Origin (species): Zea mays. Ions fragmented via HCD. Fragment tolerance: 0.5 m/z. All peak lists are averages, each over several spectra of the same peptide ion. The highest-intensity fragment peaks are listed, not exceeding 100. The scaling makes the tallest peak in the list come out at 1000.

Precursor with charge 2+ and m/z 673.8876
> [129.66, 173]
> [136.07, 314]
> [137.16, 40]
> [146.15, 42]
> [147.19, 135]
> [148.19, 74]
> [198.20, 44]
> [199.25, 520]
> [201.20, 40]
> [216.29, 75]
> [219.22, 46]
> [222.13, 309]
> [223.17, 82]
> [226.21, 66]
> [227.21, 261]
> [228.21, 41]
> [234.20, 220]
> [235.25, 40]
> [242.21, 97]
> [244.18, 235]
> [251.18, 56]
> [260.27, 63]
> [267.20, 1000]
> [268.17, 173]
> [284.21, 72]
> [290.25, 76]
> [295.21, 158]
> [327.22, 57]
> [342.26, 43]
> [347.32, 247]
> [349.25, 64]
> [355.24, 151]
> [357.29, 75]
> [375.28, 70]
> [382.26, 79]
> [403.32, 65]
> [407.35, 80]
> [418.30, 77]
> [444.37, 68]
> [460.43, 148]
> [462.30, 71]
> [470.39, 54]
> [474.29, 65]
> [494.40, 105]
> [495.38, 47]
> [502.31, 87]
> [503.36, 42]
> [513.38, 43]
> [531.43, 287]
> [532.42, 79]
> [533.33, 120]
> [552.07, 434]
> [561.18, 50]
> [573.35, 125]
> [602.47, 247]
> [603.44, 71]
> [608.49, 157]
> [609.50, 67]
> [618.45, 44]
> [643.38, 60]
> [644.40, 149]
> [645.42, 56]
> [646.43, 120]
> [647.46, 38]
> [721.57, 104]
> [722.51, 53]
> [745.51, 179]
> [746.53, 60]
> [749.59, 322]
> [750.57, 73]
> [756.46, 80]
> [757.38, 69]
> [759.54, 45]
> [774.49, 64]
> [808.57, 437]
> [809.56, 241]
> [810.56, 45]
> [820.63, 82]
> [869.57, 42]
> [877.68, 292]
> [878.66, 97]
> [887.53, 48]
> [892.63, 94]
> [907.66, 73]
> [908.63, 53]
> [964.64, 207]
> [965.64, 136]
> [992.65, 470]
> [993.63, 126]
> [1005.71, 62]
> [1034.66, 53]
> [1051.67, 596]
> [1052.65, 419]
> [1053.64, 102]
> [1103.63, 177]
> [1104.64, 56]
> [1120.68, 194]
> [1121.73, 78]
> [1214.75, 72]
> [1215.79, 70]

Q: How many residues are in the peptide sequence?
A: Peptide length = 13 residues.

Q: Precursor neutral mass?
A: It comes to 1345.761 Da, via (m/z − 1.00728) × 2.

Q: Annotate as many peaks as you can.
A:
  147.19 y1
  199.25 a2
  216.29 y2-H2O
  227.21 b2
  234.20 y2
  327.22 a3
  347.32 y3
  355.24 b3
  375.28 y7++
  460.43 y4
  470.39 b4
  513.38 y5-H2O
  531.43 y5
  532.42 y5 M+1
  552.07 y11-H2O++
  602.47 y6
  603.44 y6 M+1
  608.49 y12-H2O++
  745.51 b7
  746.53 b7 M+1
  749.59 y7
  750.57 y7 M+1
  820.63 y8
  869.57 b9-H2O
  877.68 y9
  878.66 y9 M+1
  887.53 b9
  992.65 y10
  993.63 y10 M+1
  1103.63 y11-NH3
  1104.64 y11-NH3 M+1
  1120.68 y11
  1121.73 y11 M+1

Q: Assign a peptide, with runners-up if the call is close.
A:
1. LLQDGAFAAIISK (prob. 0.99)

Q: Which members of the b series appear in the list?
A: b2, b3, b4, b7 and b9.

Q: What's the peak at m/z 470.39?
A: The signal at m/z 470.39 is annotated b4: the first 4 residues (LLQD), charge 1+.

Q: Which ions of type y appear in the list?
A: y1, y2, y3, y4, y5, y6, y7, y8, y9, y10 and y11.